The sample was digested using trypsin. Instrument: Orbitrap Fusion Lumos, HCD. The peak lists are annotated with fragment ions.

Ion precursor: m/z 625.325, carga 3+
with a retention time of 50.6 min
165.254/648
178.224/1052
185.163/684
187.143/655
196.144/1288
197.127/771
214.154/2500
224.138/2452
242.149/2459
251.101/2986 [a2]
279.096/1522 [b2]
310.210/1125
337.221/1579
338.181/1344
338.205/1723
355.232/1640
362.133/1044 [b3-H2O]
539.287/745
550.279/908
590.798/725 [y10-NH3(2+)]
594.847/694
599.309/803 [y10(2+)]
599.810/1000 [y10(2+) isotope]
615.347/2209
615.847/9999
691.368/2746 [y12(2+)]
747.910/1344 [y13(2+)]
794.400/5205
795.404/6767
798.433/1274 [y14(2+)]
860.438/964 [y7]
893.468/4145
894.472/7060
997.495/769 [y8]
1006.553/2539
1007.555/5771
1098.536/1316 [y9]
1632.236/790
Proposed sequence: DYTIALVTHNMQQAIR (secure, 99%)
Modifications: none; Monoisotopic mass: 1872.9516 Da; Explained intensity: 20%; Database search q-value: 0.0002
Probable second peptide in the scan: QLIVDEVLYR (2+), giving b2 = 242.149; y2 = 338.181; b3 = 355.232; y6 = 794.400; y7 = 893.468; y8 = 1006.553